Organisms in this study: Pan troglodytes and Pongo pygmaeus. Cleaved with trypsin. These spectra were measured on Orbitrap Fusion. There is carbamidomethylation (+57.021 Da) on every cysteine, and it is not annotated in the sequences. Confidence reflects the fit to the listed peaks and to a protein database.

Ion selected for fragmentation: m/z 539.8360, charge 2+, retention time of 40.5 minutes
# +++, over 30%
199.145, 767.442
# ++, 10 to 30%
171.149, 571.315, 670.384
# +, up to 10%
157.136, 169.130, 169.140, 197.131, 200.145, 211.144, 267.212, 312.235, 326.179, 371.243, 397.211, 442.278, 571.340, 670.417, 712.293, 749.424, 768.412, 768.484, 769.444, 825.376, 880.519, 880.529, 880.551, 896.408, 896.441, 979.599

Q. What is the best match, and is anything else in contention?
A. VVLPVEAPVR
Confidence: 0.99

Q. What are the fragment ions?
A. y3 at 371.24, y4 at 442.28, y5 at 571.32, y6 at 670.38, y7 at 767.44, y8 at 880.53, y9 at 979.60, b2 at 199.15, y7-H2O at 749.42, a2 at 171.15, PV internal at 197.13, LP internal at 211.14, PVEA internal at 397.21

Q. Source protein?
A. Cytochrome c oxidase subunit 2 (MT-CO2, P50690, Pan troglodytes), residues 142 to 151 (other genes whose proteins hold it: 4).

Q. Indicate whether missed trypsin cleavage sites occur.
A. None.